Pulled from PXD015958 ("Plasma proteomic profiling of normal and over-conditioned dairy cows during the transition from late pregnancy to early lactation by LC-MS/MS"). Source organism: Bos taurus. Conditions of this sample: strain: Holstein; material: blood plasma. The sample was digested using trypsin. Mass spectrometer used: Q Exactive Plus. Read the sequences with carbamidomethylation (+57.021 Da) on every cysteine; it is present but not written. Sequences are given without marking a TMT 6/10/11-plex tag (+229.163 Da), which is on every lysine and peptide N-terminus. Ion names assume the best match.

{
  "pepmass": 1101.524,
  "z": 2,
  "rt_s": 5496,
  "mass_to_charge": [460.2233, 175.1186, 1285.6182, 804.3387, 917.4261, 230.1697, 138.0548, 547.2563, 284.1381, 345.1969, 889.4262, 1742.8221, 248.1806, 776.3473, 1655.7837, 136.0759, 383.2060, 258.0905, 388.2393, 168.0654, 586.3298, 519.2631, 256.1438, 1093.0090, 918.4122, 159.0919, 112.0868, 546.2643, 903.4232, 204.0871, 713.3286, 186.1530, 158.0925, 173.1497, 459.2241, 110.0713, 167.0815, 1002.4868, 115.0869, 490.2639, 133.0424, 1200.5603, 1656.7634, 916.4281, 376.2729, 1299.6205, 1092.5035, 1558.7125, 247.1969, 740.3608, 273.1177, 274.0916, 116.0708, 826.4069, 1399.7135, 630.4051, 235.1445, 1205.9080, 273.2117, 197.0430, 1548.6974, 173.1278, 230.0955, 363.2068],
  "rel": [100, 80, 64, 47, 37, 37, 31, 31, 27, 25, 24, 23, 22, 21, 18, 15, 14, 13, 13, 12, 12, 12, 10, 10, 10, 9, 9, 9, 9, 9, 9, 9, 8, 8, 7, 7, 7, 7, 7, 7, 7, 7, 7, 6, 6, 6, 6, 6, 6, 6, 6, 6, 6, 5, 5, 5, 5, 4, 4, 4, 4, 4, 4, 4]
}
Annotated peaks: y1 (175.1186) | y4 (490.2639) | y6 (740.3608) | y7 (903.4232) | y8 (1002.4868) | y10 (1285.6182) | y13 (1655.7837) | y14 (1742.8221) | b1 (345.1969) | b2 (460.2233) | b3 (547.2563) | b5 (804.3387) | b6 (917.4261) | b8 (1200.5603) | b9 (1299.6205) | y1-NH3 (158.0925) | y2-NH3 (273.1177) | a3 (519.2631) | a5 (776.3473) | a6 (889.4262) | precursor-H2O++ (1092.5035) | precursor-NH3++ (1093.0090) | internal PC-CO (230.0955) | internal PW-CO (256.1438) | internal PC (258.0905) | internal PW (284.1381) | internal PWV (383.2060) | imm. R-NH3 (112.0868) | imm. C(cam) (133.0424) | imm. Y (136.0759) | imm. W (159.0919) | whole tag (230.1697)
Assignment: DDSPCIPWVYYSTVDR (confidence 0.99)
Mods: only the fixed ones | Formula: C96[13C]4H145N22[15N]O31S | Share of listed intensity explained: 73% | Bond coverage: 10 of 15 | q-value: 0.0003 | Source protein: ferroxidase (CP, A0AAA9T0U0) | Precursor neutral mass: 2201.033 Da | Residues the ladder does not order: P4-C5, P7-W8, Y11-S12, T13-D15